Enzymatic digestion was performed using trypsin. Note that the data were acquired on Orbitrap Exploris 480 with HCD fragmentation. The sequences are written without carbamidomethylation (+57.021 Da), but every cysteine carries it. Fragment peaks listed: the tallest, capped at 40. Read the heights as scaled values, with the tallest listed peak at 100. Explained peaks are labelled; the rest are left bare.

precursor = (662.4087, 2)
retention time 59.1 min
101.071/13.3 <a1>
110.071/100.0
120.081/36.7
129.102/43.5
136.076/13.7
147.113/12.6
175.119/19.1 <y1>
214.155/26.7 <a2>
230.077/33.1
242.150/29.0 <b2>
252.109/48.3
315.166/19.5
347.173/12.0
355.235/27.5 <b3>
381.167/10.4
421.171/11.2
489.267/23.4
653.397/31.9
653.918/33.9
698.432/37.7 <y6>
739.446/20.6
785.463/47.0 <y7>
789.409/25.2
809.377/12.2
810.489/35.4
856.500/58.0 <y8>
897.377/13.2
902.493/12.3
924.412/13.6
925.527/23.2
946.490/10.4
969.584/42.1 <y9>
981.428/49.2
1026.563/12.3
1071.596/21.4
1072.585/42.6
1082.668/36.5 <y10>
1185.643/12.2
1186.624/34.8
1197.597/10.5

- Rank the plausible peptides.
  QLLLASPLGQKR (prob. 99%)

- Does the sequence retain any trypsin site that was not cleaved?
  The sequence shows 1: after K11.

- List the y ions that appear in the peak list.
  y1, y6, y7, y8, y9 and y10.

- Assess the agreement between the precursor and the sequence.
  Theoretical m/z = 662.4090, thus error = -0.4 ppm.

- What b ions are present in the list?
  b2 and b3.